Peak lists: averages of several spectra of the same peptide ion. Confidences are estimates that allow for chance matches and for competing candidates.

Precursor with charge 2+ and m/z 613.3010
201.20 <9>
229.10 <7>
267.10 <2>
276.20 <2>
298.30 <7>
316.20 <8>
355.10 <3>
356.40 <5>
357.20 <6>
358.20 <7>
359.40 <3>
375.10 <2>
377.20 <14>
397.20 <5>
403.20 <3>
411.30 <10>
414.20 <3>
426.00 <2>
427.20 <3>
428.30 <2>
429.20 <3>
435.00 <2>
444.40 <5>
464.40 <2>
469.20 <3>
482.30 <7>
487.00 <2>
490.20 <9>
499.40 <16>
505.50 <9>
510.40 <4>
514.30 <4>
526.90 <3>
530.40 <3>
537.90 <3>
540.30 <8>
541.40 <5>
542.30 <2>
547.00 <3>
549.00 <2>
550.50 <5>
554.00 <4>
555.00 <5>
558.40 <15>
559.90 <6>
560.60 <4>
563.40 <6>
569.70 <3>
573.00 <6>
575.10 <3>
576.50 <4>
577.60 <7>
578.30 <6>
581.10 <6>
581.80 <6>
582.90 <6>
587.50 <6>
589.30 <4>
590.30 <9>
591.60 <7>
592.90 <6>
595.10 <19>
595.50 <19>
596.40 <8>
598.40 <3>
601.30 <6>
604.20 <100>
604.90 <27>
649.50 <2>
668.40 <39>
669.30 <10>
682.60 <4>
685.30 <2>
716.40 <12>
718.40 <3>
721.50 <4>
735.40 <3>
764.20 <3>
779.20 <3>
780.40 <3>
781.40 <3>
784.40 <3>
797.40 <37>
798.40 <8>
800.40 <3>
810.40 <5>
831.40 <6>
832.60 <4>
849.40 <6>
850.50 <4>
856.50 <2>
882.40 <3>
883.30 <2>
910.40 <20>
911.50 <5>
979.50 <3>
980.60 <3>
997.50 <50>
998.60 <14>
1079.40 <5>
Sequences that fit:
* DLSLEYQTEK	0.99
Bonds covered: 6 of 9
Protein match: Helicase sen1 (sen1, Q92355)
Residues the ladder does not order: D1-L2, Y6-Q7, E9-K10
Peak annotations: a2 (201.20) | b2 (229.10) | y2 (276.20) | b3 (316.20) | y3 (377.20) | b4-H2O (411.30) | b4 (429.20) | y8²⁺ (499.40) | b5-H2O (540.30) | b5 (558.40) | precursor-H2O²⁺ (604.20) | y5 (668.40) | y5 isotope (669.30) | y6 (797.40) | y6 isotope (798.40) | b7-H2O (831.40) | b7-H2O isotope (832.60) | b7 (849.40) | b7 isotope (850.50) | y7 (910.40) | y7 isotope (911.50) | y8-H2O (979.50) | y8 (997.50) | y8 isotope (998.60)

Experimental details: Sample origin: Schizosaccharomyces pombe. Fragmentation technique: CID. Fragment tolerance: 0.5 m/z.